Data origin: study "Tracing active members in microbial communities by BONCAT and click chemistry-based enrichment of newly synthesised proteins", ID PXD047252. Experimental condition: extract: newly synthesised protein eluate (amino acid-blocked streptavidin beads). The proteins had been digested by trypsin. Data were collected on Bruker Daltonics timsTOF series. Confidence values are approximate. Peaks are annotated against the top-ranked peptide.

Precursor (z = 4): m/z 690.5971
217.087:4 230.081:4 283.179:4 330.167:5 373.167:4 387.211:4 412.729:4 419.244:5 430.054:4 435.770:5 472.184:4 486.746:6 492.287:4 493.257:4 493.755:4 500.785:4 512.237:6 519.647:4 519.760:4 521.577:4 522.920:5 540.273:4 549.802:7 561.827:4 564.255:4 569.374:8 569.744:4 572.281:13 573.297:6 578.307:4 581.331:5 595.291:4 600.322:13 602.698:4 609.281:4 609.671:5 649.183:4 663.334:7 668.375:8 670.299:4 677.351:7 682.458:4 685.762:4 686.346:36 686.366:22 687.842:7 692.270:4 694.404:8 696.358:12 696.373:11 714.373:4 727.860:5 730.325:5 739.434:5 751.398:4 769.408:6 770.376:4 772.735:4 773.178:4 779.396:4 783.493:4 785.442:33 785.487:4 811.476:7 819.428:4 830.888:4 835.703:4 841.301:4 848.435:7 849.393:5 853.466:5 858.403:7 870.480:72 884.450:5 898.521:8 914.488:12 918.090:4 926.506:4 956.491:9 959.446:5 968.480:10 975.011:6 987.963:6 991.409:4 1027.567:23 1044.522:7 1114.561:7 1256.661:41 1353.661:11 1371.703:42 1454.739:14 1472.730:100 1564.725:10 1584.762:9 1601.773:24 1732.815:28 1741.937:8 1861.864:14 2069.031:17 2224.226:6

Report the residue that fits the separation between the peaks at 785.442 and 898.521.
The residue matching the gap of 113.079 is leucine or isoleucine (L/I), residue mass 113.084.

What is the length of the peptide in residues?
Its length is 24 residues.

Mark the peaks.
[(330.167, "b3"), (387.211, "y6++"), (493.257, "y8++"), (493.755, "y8++ 13C"), (549.802, "y9++"), (573.297, "b5"), (600.322, "y10++"), (677.351, "y12-H2O++"), (686.346, "y12++"), (686.366, "b6"), (727.860, "y13-H2O++"), (785.442, "b7"), (848.435, "y22+++"), (853.466, "y7-NH3"), (858.403, "y15-NH3++"), (870.480, "y7"), (898.521, "b8"), (968.480, "y8-NH3"), (987.963, "y17++"), (1027.567, "b9"), (1256.661, "y11"), (1353.661, "y12-H2O"), (1371.703, "y12"), (1454.739, "y13-H2O"), (1472.730, "y13"), (1584.762, "y14-NH3"), (1601.773, "y14"), (1732.815, "y15"), (1861.864, "y16")]

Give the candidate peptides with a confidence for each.
1. TDLDKLVIEMETN[Deamidated]GTIDPEEAIRR [very high, 99%]

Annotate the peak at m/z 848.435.
At m/z 848.435: y22+++, corresponding to the last 22 residues (LDKLVIEMETNGTIDPEEAIRR), charge 3+.

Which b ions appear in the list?
b3, b5, b6, b7, b8 and b9.